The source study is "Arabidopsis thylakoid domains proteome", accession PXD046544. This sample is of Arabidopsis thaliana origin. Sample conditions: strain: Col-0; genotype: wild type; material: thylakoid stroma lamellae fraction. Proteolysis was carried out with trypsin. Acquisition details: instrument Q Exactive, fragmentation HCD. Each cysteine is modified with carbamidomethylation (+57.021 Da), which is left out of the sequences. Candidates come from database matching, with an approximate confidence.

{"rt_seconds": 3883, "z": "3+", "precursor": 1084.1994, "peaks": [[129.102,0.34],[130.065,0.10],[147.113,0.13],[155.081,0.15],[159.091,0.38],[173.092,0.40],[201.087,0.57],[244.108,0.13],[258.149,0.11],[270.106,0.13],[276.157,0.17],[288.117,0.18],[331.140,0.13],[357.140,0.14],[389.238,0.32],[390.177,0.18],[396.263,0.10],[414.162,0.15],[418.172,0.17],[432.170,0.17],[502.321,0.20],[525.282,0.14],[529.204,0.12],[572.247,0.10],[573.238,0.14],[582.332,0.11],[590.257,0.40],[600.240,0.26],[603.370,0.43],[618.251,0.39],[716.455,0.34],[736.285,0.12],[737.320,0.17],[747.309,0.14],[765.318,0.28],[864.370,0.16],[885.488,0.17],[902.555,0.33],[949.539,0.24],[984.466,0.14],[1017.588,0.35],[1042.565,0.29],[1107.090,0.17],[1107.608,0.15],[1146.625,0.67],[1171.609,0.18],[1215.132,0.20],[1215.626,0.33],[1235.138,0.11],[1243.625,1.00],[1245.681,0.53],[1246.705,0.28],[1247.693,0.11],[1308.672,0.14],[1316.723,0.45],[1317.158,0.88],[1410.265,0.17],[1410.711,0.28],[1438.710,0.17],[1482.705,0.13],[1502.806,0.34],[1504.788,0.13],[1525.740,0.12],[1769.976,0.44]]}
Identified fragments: y1 +K = 147.113, y2 +E = 276.157, y3 +L = 389.238, y4 +L = 502.321, y5 +T = 603.370, y6 +I = 716.455, y8 +SV = 902.555, y9 +D = 1017.588, y10 +E = 1146.625, y11 +V = 1245.681, y12 +A = 1316.723, y13 +W = 1502.806, y16 +PGI = 1769.976, y16++ = 885.488, y17++ +K = 949.539, y19++ +GE = 1042.565, y20++ +E = 1107.090, y21++ +E = 1171.609, y22++ +S = 1215.132, y23++ +G = 1243.625, y24++ +F = 1317.158, y26++ +GW = 1438.710, y28++ +SS = 1525.740, b2 +AE = 201.087, b3 +S = 288.117, b5 +SG = 432.170, b6 +W = 618.251, b7 +F = 765.318, y1-H2O = 129.102, y2-H2O = 258.149, y23-NH3++ = 1235.138, y24-NH3++ = 1308.672, b3-H2O = 270.106, b4-H2O = 357.140, b5-H2O = 414.162, b6-H2O = 600.240, b7-H2O = 747.309, a2 = 173.092, a6 = 590.257, a7 = 737.320, internal PG = 155.081, internal GW = 244.108, internal SGW = 331.140, internal KPGI = 396.263, internal SSGW = 418.172, internal PGIWA = 525.282, Imm-W = 159.091, y22++ isotope = 1215.626
Peptide candidates: {"AESSGWFGSEEGEKPGIWAVEDSVITLLEK": "almost certain"}
Calculated mass: 3249.5718 Da
Explained intensity: 85%
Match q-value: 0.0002
Observed mass: 3249.576 Da
Residues whose order the peaks leave open: A1-E2, G12-E13, P15-I17, S23-V24